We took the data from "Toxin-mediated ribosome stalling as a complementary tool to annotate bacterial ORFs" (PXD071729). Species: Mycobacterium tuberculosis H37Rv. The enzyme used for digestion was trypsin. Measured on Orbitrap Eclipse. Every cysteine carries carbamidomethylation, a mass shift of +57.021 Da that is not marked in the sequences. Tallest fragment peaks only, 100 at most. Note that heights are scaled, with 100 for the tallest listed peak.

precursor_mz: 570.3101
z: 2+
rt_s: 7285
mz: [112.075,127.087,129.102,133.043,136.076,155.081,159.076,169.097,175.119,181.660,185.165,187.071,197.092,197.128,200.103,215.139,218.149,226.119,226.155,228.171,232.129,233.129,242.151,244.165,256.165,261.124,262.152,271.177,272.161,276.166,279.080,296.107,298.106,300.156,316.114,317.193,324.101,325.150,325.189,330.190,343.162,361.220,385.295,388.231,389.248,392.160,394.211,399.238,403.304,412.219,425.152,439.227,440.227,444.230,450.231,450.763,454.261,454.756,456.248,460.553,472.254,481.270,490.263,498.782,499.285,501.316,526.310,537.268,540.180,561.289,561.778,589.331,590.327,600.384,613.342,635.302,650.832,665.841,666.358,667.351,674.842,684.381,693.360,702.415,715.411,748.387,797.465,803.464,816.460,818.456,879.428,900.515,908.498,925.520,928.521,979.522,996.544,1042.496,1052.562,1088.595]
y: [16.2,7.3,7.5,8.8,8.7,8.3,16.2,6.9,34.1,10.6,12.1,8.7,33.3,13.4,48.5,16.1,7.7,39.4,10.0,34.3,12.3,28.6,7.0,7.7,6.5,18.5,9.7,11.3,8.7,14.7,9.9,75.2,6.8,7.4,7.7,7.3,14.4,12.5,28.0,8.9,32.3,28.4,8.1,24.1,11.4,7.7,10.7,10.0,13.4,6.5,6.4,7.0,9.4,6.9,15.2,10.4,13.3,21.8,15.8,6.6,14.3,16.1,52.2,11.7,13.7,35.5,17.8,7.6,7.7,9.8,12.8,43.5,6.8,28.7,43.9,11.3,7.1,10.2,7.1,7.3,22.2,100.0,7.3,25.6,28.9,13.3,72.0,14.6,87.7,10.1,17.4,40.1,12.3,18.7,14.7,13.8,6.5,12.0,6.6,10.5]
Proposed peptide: (+42.01)-TAQLASHLTR (confident)
Modifications: acetylation on the N-terminus
Elemental formula: C48H82N16O16
Theoretical neutral mass: 1138.6095 Da
Precursor mass error: -3.4 ppm
Cleavages seen: 9 of 9
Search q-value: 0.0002
Protein match: Probable fatty-acid-CoA ligase FadD5 (Fatty-acid-CoA synthetase) (Fatty-acid-CoA synthase) (fadD5, O07411)
Residues: 2-11
Neutral mass: 1138.606 Da
Order not shown by the fragments: none
Explained peaks: y1 +R 175.12 | y2 +T 276.17 | y3 +L 389.25 | y4 +H 526.31 | y5 +S 613.34 | y6 +A 684.38 | y7 +L 797.47 | y7^2 399.24 | y8 +Q 925.52 | y9 +A 996.54 | y9^2 498.78 | b3 +(+42.01)-TAQ 343.16 | b4 +L 456.25 | y6-18 666.36 | y6-17 667.35 | y8-17 908.50 | y8-18^2 454.26 | y8-17^2 454.76 | y9-17 979.52 | y9-17^2 490.26 | b2-18 197.09 | b3-18 325.15 | b4-17 439.23 | internal LAS 272.16 | y9^2+i 499.29